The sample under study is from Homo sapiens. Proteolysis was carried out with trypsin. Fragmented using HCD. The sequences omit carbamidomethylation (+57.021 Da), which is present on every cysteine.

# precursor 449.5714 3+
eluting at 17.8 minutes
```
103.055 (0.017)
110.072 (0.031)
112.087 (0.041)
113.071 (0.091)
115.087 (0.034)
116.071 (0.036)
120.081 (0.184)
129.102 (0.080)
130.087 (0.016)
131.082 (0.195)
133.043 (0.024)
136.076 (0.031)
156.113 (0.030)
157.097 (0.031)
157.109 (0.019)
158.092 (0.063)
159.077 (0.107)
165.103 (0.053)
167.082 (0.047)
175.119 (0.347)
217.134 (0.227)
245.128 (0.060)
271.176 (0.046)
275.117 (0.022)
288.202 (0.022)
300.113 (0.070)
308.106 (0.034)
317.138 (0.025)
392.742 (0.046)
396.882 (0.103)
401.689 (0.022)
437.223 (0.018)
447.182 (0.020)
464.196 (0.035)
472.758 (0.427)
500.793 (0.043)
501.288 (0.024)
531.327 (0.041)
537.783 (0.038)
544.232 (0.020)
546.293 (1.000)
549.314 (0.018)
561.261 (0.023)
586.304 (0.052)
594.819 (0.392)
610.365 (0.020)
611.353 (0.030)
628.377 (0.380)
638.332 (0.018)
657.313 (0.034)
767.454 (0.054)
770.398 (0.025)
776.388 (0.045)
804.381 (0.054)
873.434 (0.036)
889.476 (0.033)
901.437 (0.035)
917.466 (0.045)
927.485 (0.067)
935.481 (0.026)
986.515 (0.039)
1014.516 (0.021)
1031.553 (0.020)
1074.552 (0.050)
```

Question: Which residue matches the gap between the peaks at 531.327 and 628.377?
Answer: That is a gap of 97.050, so it matches proline (P) (residue mass 97.053).

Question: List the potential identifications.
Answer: ASPFCRPGSVLR
Confidence: 99%

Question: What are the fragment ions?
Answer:
m/z 112.087: R-NH3 immonium
m/z 120.081: F immonium
m/z 131.082: a2+
m/z 133.043: C(cam) immonium
m/z 157.109: y1-H2O+
m/z 158.092: y1-NH3+
m/z 159.077: b2+
m/z 175.119: y1+
m/z 217.134: internal PF-CO
m/z 245.128: internal PF
m/z 271.176: y2-NH3+
m/z 288.202: y2+
m/z 308.106: internal FC
m/z 317.138: internal CR
m/z 392.742: y7++
m/z 396.882: y10+++
m/z 472.758: y8++
m/z 531.327: y5+
m/z 537.783: y9-NH3++
m/z 546.293: y9++
m/z 561.261: internal PFCR
m/z 586.304: y10-NH3++
m/z 594.819: y10++
m/z 610.365: y6-H2O+
m/z 611.353: y6-NH3+
m/z 628.377: y6+
m/z 638.332: y11++
m/z 767.454: y7-NH3+
m/z 927.485: y8-NH3+
m/z 1074.552: y9-NH3+